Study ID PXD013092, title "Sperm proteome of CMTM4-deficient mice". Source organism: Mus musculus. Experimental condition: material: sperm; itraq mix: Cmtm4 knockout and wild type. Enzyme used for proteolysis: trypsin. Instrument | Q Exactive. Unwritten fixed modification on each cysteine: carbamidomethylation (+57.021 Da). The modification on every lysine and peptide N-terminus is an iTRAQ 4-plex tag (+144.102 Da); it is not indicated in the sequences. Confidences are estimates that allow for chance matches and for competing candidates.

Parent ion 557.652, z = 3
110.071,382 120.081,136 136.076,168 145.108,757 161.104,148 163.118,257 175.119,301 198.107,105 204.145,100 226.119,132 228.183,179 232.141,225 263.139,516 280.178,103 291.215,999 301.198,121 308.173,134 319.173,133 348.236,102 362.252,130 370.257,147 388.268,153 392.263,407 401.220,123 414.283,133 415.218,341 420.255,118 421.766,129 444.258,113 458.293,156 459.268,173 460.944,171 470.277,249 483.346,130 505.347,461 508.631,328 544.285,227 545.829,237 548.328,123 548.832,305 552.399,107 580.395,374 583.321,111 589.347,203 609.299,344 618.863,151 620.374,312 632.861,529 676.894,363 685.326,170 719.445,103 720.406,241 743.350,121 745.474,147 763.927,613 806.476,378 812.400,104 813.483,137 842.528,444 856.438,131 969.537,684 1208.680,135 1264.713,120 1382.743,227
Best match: SSPQERPPLKPF (confidence 99%)
Modified residues: only the fixed ones
Calculated monoisotopic mass: 1669.9395 Da
From protein: Immunoglobulin-binding protein 1b (Igbp1b, Q9QZ29)
Protein positions: 234-245
Species: Mus musculus
Specificity: one end was not made by the enzyme
Order taken from the database: P3-Q4, E5-R6, P8-K10, P11-F12
Fragment annotation: 120.081 imm(F); 145.108 whole tag; 204.145 a1; 232.141 b1; 263.139 y2; 319.173 b2; 415.218 b6^2+; 421.766 y6^2+; 544.285 b4; 676.894 y10^2+; 720.406 y11^2+; 745.474 y5; 812.400 b6-NH3; 842.528 y6